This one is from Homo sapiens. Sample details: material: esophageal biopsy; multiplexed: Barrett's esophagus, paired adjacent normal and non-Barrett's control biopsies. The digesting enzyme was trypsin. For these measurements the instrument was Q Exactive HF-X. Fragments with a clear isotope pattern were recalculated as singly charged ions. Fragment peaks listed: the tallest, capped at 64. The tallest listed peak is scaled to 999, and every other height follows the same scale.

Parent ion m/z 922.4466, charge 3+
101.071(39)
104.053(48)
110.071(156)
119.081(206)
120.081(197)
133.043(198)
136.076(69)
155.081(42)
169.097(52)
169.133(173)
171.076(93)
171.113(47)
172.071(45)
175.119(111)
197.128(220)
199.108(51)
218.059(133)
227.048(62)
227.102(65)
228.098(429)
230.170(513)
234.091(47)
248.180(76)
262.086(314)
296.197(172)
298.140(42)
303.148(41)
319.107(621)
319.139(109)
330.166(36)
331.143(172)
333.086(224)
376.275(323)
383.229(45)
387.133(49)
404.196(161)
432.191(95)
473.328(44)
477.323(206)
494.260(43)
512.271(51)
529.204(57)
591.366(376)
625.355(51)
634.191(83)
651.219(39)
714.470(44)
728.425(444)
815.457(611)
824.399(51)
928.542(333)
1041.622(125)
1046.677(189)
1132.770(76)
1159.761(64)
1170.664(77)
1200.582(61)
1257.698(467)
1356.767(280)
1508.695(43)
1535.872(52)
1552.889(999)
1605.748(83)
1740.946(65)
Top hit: TC(cam)GLC(cam)GDFNGMPVVSELLSHNTK(tmt)
Conf.: confident, 99%
Mods: carbamidomethylation on C2, carbamidomethylation on C5 and a TMT 6/10/11-plex tag on K23 | Monoisotopic mass: 2764.3185 Da | Bond coverage: 15 of 22 | Protein match: Mucin-5AC (MUC5AC, P98088) | Position in protein: 207-229 | Measured neutral mass: 2764.318 Da | Order taken from the database: T1-C2, C5-N9, G10-M11, P12-V13
Matched peaks:
101.071(39) [?]
104.053(48) [imm(M)]
110.071(156) [imm(H)]
119.081(206) [?]
120.081(197) [imm(F)]
133.043(198) [imm(C(cam))]
136.076(69) [?]
155.081(42) [?]
169.097(52) [?]
169.133(173) [int(PV-CO)]
171.076(93) [?]
171.113(47) [int(GL)]
172.071(45) [int(NG)]
175.119(111) [?]
197.128(220) [int(PV)]
199.108(51) [?]
218.059(133) [int(C(cam)G)]
227.048(62) [?]
227.102(65) [?]
228.098(429) [?]
230.170(513) [tag ion]
234.091(47) [a2]
248.180(76) [?]
262.086(314) [b2]
296.197(172) [int(PVV)]
298.140(42) [?]
303.148(41) [?]
319.107(621) [b3]
319.139(109) [int(FNG)]
330.166(36) [int(SEL)]
331.143(172) [int(C(cam)GL)]
333.086(224) [int(C(cam)GD)]
376.275(323) [y1]
383.229(45) [int(PVVS)]
387.133(49) [?]
404.196(161) [a4]
432.191(95) [b4]
473.328(44) [?]
477.323(206) [y2]
494.260(43) [?]
512.271(51) [int(PVVSE)]
529.204(57) [?]
591.366(376) [y3]
625.355(51) [int(PVVSEL)]
634.191(83) [?]
651.219(39) [?]
714.470(44) [?]
728.425(444) [y4]
815.457(611) [y5]
824.399(51) [?]
928.542(333) [y6]
1041.622(125) [y7]
1046.677(189) [?]
1132.770(76) [?]
1159.761(64) [?]
1170.664(77) [y8]
1200.582(61) [?]
1257.698(467) [y9]
1356.767(280) [y10]
1508.695(43) [?]
1535.872(52) [y12-NH3]
1552.889(999) [y12]
1605.748(83) [?]
1740.946(65) [y14]